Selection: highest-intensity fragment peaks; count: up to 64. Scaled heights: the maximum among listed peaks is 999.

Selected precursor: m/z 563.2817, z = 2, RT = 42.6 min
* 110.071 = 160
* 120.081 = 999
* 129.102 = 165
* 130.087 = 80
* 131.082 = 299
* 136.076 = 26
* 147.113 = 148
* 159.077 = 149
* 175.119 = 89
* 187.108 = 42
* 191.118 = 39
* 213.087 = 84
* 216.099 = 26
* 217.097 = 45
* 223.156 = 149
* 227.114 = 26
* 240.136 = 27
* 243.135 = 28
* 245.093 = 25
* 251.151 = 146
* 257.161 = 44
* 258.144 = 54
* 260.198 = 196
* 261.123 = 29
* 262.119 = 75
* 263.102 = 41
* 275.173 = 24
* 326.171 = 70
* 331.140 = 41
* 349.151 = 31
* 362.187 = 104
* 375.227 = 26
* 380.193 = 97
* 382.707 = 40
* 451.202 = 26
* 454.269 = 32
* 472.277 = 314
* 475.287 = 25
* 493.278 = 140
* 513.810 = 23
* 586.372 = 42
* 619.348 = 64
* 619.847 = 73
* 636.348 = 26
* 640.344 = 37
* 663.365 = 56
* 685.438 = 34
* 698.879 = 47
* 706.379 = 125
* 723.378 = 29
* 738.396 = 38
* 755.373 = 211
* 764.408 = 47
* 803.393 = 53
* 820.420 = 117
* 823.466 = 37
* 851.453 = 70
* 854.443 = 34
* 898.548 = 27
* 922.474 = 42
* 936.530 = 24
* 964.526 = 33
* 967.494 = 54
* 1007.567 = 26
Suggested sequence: SAFNSFPDLK, probability 0.99
Mods: none; Formula: C52H76N12O16; Matched intensity: 56%; Observed mass: 1124.549 Da
Fragment assignments: 120.08 [Imm-F], 129.10 [y(1)-H2O], 130.09 [y(1)-NH3], 131.08 [a(2)], 147.11 [y(1)], 159.08 [b(2)], 213.09 [PD internal], 260.20 [y(2)], 262.12 [FN internal], 326.17 [PDL internal], 331.14 [FNS-H2O internal], 349.15 [FNS internal], 375.23 [y(3)], 454.27 [y(4)-H2O], 472.28 [y(4)], 619.35 [y(5)], 706.38 [y(6)], 803.39 [y(7)-NH3], 820.42 [y(7)], 967.49 [y(8)]
Probable second peptide in the scan: HIEIFDVASPDRPAVQISQK/4 at m/z 563.30, with 251.15 [b(2)], 275.17 [y(2)], 380.19 [b(3)], 475.29 [y(4)], 493.28 [b(4)], 640.34 [b(5)], 755.37 [b(6)], 854.44 [b(7)]

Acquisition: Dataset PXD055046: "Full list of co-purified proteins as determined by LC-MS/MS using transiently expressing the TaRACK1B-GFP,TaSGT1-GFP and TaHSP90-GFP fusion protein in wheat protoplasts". Organism of origin: Triticum aestivum. Sample details: material: protoplasts; genotype: transient expression of TaSGT1-GFP; treatment: bait TaSGT1-GFP; time: 16 h after transfection; extract: immunoprecipitation eluate. Proteolytic enzyme: trypsin. Tandem mass spectra were obtained by HCD.